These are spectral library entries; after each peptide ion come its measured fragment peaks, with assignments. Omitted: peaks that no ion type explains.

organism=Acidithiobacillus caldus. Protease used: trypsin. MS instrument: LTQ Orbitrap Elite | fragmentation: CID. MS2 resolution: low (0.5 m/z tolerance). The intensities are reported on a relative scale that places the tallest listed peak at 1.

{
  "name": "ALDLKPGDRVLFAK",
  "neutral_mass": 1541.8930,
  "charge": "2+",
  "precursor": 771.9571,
  "peaks": [[300.1,0.220,"b3"],[365.3,0.040,"y3"],[385.2,0.078,"a4"],[413.2,0.069,"b4"],[501.9,0.061,"y9^2"],[523.4,0.020,"b5-H2O"],[566.0,0.103,"y10^2"],[577.5,0.020,"y5"],[622.5,0.449,"y11^2"],[638.4,0.030,"b6"],[680.1,0.091,"y12^2"],[699.3,0.149,"b13^2"],[733.5,0.127,"y6"],[734.5,0.029,"y6+i"],[763.2,0.326,"precursor-H2O^2"],[810.5,0.078,"b8"],[811.3,0.031,"b8+i"],[905.5,0.029,"y8"],[966.4,0.021,"b9"],[984.6,0.133,"y9-H2O"],[1002.6,1.000,"y9"],[1003.6,0.467,"y9+i"],[1065.7,0.016,"b10"],[1130.7,0.088,"y10"],[1131.7,0.029,"y10+i"],[1178.7,0.054,"b11"],[1179.9,0.029,"b11+i"],[1396.8,0.017,"b13"]]
}
Match confidence: 0.99

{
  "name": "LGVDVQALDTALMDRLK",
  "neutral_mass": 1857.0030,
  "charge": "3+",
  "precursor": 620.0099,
  "peaks": [[270.2,0.025,"b3"],[385.2,0.051,"b4"],[386.2,0.011,"b4+i"],[416.3,0.022,"y3"],[484.4,0.030,"b5"],[563.6,0.205,"y15^3"],[588.5,0.040,"y10^2"],[688.2,0.333,"y12^2"],[737.7,0.238,"y13^2"],[795.2,1.000,"y14^2"],[844.8,0.352,"y15^2"],[873.4,0.573,"y16^2"]]
}
Match confidence: 0.99

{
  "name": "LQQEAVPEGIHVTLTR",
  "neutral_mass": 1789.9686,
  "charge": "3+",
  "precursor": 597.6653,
  "peaks": [[225.1,0.062,"b2-NH3"],[242.3,0.128,"b2"],[499.3,0.056,"b4"],[511.5,0.333,"y14-H2O^3"],[517.5,0.193,"y14^3"],[560.1,0.103,"y15^3"],[561.9,0.771,"y10^2"],[570.3,0.121,"b5"],[572.3,0.066,"y5-NH3"],[589.5,0.141,"y5"],[611.5,0.159,"y11^2"],[646.9,0.211,"y12^2"],[711.8,0.337,"y13^2"],[726.6,0.067,"y6"],[766.4,0.134,"b7"],[775.5,1.000,"y14^2"]]
}
Match confidence: 0.99